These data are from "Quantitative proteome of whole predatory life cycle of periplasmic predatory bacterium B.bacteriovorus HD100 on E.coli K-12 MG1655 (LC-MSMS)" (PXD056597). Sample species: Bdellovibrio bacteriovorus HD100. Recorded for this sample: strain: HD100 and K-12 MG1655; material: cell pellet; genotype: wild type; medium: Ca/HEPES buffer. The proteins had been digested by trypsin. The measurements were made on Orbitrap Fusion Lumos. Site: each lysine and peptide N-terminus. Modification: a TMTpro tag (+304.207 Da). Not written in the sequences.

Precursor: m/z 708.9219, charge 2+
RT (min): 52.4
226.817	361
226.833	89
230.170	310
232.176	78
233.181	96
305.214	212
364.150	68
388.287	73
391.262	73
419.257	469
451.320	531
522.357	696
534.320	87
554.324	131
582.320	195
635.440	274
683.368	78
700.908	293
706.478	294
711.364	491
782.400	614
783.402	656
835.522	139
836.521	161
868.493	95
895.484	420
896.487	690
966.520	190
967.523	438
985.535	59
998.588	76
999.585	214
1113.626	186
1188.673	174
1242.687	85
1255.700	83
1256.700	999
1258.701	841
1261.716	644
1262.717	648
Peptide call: NYEAIAK (prob. 0.99)
Modifications: only the fixed ones; Formula: C52[13C]14H107N11[15N]4O18; Intensity explained: 40%; Bonds covered: 6 of 6; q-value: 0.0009; Protein's organism: Bdellovibrio bacteriovorus; Precursor neutral mass: 1415.829 Da
Annotated peaks:
305.214 → cleaved tag
364.150 → internal YEA
391.262 → a1
419.257 → b1
451.320 → y1
522.357 → y2
554.324 → a2
582.320 → b2
635.440 → y3
683.368 → a3
706.478 → y4
711.364 → b3
782.400 → b4
835.522 → y5
895.484 → b5
966.520 → b6
998.588 → y6